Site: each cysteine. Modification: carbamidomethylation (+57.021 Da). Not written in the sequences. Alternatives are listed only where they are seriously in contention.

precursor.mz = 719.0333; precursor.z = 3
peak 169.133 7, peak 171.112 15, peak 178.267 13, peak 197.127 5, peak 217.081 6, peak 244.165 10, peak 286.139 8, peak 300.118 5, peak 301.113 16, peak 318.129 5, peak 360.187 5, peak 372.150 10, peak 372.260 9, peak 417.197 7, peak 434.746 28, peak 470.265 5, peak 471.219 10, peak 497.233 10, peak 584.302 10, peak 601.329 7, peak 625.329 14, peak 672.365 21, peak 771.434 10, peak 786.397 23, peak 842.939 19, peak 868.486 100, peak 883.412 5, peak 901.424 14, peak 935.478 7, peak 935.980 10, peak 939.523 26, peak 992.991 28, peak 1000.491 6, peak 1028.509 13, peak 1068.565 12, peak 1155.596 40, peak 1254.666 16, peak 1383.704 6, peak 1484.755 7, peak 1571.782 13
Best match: VADGQISTEVSEAPVANDKPK
Probability: 99%
Runners-up: -
Modified residues: none
Elemental formula: C91H151N25O35
Error: -1.1 ppm
Bond coverage: 17 of 20
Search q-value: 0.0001
Order not shown by the fragments: G4-Q5, N17-D18, P20-K21
Peak annotations: 169.133: int(PV-28), 171.112: b2, 197.127: int(PV), 217.081: int(SE), 244.165: y2, 286.139: b3, 300.118: int(STE-18), 301.113: int(DGQ), 318.129: int(STE), 372.150: int(ADGQ), 372.260: y3, 417.197: int(STEV), 434.746: y8(2+), 470.265: y9(2+), 471.219: b5, 497.233: int(PVAND), 584.302: b6, 601.329: y5, 625.329: int(PVANDK), 672.365: y6, 771.434: y7, 786.397: y15(2+), 842.939: y16(2+), 868.486: y8, 883.412: b9-18, 901.424: b9, 935.478: y18(2+), 935.980: y18(2+)+i, 939.523: y9, 992.991: y19(2+), 1000.491: b10, 1028.509: y20(2+), 1068.565: y10, 1155.596: y11, 1254.666: y12, 1383.704: y13, 1484.755: y14, 1571.782: y15

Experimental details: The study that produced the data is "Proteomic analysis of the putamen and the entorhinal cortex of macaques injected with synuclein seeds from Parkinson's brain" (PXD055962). Sample conditions: organism: Papio (baboon). The proteins were cleaved with trypsin. Acquisition: HCD on Orbitrap Fusion Lumos.